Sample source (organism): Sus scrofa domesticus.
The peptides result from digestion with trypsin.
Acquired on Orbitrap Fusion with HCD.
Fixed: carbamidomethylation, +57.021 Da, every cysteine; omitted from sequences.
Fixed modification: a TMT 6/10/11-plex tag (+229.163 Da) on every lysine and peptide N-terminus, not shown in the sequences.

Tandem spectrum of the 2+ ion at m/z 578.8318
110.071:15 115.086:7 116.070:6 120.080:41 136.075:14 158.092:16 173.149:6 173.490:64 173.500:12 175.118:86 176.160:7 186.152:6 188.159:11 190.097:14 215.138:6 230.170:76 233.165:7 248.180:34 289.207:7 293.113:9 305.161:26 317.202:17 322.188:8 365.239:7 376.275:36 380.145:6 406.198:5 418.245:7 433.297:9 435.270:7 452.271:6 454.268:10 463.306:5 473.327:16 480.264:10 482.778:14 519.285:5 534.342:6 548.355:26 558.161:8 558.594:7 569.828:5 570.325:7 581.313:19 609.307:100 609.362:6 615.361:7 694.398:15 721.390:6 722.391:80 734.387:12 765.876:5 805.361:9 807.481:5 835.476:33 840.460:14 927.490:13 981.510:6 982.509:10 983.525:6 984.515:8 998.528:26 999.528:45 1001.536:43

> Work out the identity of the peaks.
immonium F 120.080; immonium Y 136.075; y1-NH3 158.092; y1 175.118; intact tag 230.170; a1 289.207; internal-YE 293.113; y2-NH3 305.161; b1 317.202; y2 322.188; internal-YEI 406.198; y3-NH3 418.245; y3 435.270; a2 452.271; b2 480.264; y4 548.355; precursor-H2O++ 569.828; precursor-H2O++ 13C 570.325; a3 581.313; b3 609.307; a4 694.398; b4 722.391; a5 807.481; b5 835.476; y6 840.460

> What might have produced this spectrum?
SYEIIFR (confident)

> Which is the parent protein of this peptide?
Basement membrane-specific heparan sulfate proteoglycan core protein (A0A481BCW8), residues 1462 to 1468 (other genes whose proteins hold it: 14).

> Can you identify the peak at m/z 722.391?
Ion b4 is the peak at m/z 722.391: the first 4 residues (SYEI), charge 1+.

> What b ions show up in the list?
b1, b2, b3, b4 and b5.